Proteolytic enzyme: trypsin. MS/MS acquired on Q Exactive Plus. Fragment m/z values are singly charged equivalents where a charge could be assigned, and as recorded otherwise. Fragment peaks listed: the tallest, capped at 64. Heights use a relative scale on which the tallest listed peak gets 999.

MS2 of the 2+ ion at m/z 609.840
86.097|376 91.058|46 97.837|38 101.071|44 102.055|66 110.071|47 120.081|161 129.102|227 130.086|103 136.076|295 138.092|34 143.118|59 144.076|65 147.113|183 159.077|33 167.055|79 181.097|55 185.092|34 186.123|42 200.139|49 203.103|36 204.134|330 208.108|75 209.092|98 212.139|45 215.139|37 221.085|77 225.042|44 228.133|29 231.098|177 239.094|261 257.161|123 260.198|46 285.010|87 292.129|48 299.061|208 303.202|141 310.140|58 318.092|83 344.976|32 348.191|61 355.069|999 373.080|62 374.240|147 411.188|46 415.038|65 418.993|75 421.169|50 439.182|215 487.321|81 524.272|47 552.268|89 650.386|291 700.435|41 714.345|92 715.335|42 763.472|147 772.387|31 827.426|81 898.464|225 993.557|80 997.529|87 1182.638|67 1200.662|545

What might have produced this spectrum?
QPTEIYIAVGK
Conf.: 99%

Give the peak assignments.
imm(L/I) 86.097, a1 101.071, imm(E) 102.055, y1-H2O 129.102, y1-NH3 130.086, imm(Y) 136.076, y1 147.113, y2-H2O 186.123, TE-CO internal 203.103, y2 204.134, b2-H2O 208.108, b2-NH3 209.092, AVG internal 228.133, TE internal 231.098, y3 303.202, b3-NH3 310.140, YIA internal 348.191, y4 374.240, b4-NH3 439.182, y5 487.321, b5-NH3 552.268, y6 650.386, b6-H2O 714.345, b6-NH3 715.335, y7 763.472, b7-H2O 827.426, b8-H2O 898.464, y9 993.557, b9-H2O 997.529

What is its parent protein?
Esterase (SAMN05444388_106116, A0A1M5Q0I7), residues 214 to 224.

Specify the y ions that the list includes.
y1, y2, y3, y4, y5, y6, y7 and y9.

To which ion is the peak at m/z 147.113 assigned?
The ion y1 accounts for m/z 147.113: the last residue (K), charge 1+.